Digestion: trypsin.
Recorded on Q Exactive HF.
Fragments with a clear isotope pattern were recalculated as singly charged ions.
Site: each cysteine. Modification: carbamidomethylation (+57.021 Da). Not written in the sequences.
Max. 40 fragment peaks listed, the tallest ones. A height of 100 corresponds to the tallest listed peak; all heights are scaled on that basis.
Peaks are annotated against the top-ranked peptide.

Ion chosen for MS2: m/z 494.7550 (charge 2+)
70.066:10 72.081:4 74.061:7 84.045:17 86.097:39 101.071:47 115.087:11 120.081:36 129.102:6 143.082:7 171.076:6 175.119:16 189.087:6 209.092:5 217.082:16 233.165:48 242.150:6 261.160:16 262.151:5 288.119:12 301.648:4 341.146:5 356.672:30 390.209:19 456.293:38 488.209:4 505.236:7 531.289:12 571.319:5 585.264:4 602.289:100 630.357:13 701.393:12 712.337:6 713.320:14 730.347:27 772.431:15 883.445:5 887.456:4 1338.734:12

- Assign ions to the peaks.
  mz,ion
72.081,imm(V)
74.061,a1
84.045,imm(Q-NH3)
86.097,imm(L/I)
101.071,imm(Q)
175.119,y1
189.087,a2
217.082,b2
242.150,internal AAV
288.119,b3
341.146,b4-H2O
531.289,y4
630.357,y5
701.393,y6
772.431,y7
887.456,y8

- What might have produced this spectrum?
  TDAAVQLDR
Confidence: 0.99

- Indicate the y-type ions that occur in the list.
  y1, y4, y5, y6, y7 and y8.

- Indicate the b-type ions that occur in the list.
  b2 and b3.

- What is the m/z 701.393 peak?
  That peak, m/z 701.393, is y6: the last 6 residues (AVQLDR), charge 1+.

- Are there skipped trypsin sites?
  No site was missed.